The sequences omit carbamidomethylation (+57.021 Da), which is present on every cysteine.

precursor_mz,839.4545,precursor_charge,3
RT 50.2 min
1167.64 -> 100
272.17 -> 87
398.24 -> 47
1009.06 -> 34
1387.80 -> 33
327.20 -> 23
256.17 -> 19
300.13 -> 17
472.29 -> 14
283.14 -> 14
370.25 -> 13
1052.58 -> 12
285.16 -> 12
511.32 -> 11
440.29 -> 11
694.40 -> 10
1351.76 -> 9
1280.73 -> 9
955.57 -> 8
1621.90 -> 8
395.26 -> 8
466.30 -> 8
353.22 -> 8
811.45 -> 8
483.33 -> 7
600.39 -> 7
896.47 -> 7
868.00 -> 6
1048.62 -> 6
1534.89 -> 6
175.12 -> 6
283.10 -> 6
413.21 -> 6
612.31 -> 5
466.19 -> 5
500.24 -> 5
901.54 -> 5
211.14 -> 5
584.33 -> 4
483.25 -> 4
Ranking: {"GNQLSPGQLSFPLEFSTIKPSLR": "99%"}
Modifications: none | Elemental formula: C114H182N30O34 | Monoisotopic mass: 2515.3435 Da | Mass error: -0.7 ppm | Matched intensity: 34% | Precursor neutral mass: 2515.342 Da | Order not shown by the fragments: G1-Q3, P6-Q8, S10-F11, P12-E14, S16-I18, P20-L22
Ions assigned: [(175.12, "y1"), (283.10, "b3-NH3"), (283.14, "PGQ internal"), (300.13, "b3"), (413.21, "b4"), (440.29, "TIKP internal"), (472.29, "y4"), (500.24, "b5"), (600.39, "y5"), (694.40, "y12^2"), (811.45, "y14^2"), (868.00, "y15^2"), (901.54, "y8"), (1009.06, "y18^2"), (1048.62, "y9"), (1052.58, "y19^2"), (1387.80, "y12"), (1621.90, "y14")]
Likely interfering peptide: AALAALPDGATLLIDPR/2 at m/z 839.49, with b3 256.17, y2 272.17, b4 327.20, b5 398.24, b6 511.32, y9 955.57, y11 1167.64, y12 1280.73, y13 1351.76

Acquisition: The biological source of the sample is Burkholderia sp. H5.7(2011). Sample conditions: strain: SRS-46; genome: SAMN08567954; material: cells; treatment: untreated (no uranium); dose: 0 µM uranium; time: 1 day; medium: 4 M medium with 0.04% yeast extract. Protein cleavage by trypsin. What were the spectra measured on? Q Exactive.